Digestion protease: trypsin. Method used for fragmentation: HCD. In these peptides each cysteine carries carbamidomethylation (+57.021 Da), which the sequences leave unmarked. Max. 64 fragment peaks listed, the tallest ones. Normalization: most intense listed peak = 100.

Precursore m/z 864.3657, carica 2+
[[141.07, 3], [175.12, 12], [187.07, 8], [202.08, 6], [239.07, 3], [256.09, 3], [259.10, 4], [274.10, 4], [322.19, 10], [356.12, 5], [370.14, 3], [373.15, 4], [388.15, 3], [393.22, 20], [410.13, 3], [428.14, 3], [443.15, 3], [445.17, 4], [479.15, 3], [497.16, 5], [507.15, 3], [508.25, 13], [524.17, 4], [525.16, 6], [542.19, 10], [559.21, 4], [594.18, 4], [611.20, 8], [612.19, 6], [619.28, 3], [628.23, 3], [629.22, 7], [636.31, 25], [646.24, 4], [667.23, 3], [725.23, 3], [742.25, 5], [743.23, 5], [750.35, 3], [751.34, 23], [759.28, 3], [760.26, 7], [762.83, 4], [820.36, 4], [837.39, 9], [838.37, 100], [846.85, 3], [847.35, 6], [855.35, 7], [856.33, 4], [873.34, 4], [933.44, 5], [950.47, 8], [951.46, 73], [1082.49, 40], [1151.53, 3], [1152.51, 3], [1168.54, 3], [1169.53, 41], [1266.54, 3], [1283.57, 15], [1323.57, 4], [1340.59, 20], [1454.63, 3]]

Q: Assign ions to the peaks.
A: 175.12 y1; 187.07 b2; 202.08 internal SN; 256.09 b3-H2O; 259.10 internal SNG; 274.10 b3; 322.19 y2; 370.14 b4-H2O; 373.15 internal SNGN; 388.15 b4; 393.22 y3; 428.14 b5-NH3; 445.17 b5; 508.25 y4; 542.19 b6-NH3; 559.21 b6; 619.28 y5-NH3; 628.23 b7-H2O; 629.22 b7-NH3; 636.31 y5; 646.24 b7; 751.34 y6; 759.28 b8-H2O; 760.26 b8-NH3; 762.83 y14-NH3 2+; 820.36 y7-H2O; 838.37 y7; 873.34 b9-NH3; 933.44 y8-H2O; 951.46 y8; 1082.49 y9; 1151.53 y10-H2O; 1152.51 y10-NH3; 1169.53 y10; 1266.54 y11-NH3; 1283.57 y11; 1323.57 y12-NH3; 1340.59 y12; 1454.63 y13

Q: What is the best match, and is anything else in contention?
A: ADSNGNSMLSN(+0.98)QDAFR [98%]

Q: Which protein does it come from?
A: Differentially expressed in FDCP 6 homolog (DEF6, Q9H4E7), residues 105 to 120.

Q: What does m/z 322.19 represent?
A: The peak at m/z 322.19 comes from y2, that is, the last 2 residues (FR), charge 1+.